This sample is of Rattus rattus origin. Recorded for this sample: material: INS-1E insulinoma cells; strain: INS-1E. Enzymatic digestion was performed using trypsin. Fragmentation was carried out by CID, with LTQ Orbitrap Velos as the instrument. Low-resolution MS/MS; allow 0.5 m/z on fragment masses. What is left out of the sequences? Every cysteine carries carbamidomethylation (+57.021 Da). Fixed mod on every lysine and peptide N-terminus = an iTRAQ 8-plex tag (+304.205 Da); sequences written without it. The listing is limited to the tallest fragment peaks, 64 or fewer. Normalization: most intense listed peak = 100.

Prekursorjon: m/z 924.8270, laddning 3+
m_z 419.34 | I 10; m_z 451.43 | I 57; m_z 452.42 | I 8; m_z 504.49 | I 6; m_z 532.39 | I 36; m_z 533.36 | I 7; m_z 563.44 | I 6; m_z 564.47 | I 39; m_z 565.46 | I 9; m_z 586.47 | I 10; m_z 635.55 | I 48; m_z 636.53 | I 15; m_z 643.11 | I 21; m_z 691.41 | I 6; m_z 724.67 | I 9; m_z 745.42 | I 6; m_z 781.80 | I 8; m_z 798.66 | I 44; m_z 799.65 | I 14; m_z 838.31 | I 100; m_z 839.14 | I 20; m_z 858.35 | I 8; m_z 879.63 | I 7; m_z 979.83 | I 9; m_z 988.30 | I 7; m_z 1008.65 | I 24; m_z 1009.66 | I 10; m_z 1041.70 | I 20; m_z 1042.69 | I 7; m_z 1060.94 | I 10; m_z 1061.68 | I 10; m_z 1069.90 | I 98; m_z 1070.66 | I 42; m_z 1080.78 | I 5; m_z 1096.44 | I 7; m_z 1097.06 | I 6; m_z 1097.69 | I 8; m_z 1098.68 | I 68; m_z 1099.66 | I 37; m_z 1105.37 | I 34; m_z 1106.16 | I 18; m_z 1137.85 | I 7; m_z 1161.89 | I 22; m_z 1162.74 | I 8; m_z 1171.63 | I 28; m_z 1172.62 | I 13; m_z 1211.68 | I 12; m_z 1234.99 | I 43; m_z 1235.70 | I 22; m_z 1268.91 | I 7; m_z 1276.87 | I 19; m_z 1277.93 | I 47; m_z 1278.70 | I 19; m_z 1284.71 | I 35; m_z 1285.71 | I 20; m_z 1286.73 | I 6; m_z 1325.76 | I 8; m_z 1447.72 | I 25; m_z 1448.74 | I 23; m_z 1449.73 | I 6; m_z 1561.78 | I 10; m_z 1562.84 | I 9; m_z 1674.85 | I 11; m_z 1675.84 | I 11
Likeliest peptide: NLPSYEYLYNLGDQYALK
Confidence: secure, 99%
Theoretical neutral mass: 2771.4632 Da
Share of listed intensity explained: 74%
Bond coverage: 14 of 17
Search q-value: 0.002
Measured neutral mass: 2771.459 Da
Termini: one end was not made by the enzyme
Order not shown by the fragments: P3-Y5, D13-Q14
Assignments:
838.31 b11^2
1069.90 b15^2
1098.68 y7
451.43 y1
635.55 y3
798.66 y4
564.47 y2
1099.66 y7+i
532.39 b2
1284.71 b8
1105.37 b16^2
1171.63 b7
1447.72 b9
1008.65 b6
1448.74 b9+i
1161.89 b17^2
643.11 b8^2
1041.70 y6
1285.71 b8+i
636.53 y3+i
799.65 y4+i
1172.62 b7+i
1211.68 y8
1674.85 b11
1675.84 b11+i
586.47 b7^2
419.34 b1
1561.78 b10
1009.66 b6+i
565.46 y2+i
1562.84 b10+i
724.67 b9^2
452.42 y1+i
1325.76 y9
781.80 b10^2
988.30 b14^2
533.36 b2+i
879.63 b5
1042.69 y6+i
504.49 a2
1080.78 y7-H2O